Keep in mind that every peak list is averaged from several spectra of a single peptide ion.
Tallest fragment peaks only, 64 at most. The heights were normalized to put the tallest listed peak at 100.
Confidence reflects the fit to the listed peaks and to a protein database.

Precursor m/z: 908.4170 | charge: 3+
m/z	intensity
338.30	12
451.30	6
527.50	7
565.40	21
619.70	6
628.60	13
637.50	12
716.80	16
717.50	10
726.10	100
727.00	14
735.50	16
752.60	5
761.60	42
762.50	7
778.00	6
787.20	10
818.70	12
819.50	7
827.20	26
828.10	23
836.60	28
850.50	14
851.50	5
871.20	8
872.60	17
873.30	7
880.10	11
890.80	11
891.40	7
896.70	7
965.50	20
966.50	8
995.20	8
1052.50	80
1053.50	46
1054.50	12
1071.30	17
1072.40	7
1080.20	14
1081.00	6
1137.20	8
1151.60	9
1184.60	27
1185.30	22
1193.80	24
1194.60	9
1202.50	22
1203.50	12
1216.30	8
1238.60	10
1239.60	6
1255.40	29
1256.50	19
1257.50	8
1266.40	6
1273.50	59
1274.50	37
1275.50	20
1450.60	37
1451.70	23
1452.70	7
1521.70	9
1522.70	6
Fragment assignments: 338.30 is y2; 451.30 is y3; 565.40 is y4; 735.50 is y6; 850.50 is y7; 965.50 is y8; 1052.50 is y9; 1151.60 is y10; 1238.60 is y11; 619.70 is y11++; 1450.60 is y13; 726.10 is y13++; 1521.70 is y14; 761.60 is y14++; 1216.30 is y23++; 1202.50 is b11; 1273.50 is b12; 637.50 is b12++; 836.60 is b16++; 880.10 is b17++; 995.20 is b19++; 1080.20 is b21++; 1137.20 is b22++; 1193.80 is b23++; 716.80 is y13-H2O++; 778.00 is b15-H2O++; 787.20 is b7 or b15++; 827.20 is y15++ or b8-NH3; 1071.30 is b10 or b21-H2O++; 1184.60 is b11-H2O or b23-H2O++; 851.50 is y7 isotope; 966.50 is y8 isotope; 1053.50 is y9 isotope; 1203.50 is b11 isotope; 1239.60 is y11 isotope; 1274.50 is b12 isotope; 1451.70 is y13 isotope; 1522.70 is y14 isotope
Best candidate: EYSNGHVGNLMAPDSVSDDGLNIYR (high, 99%)
Formula: C115H175N33O42S; Calculated monoisotopic mass: 2722.2293 Da; Explained intensity: 73%; Cleavages seen: 12 of 24

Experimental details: This one is from Gallus gallus. Fragmentation | CID. The fragment scans are low resolution (about ±0.5 m/z).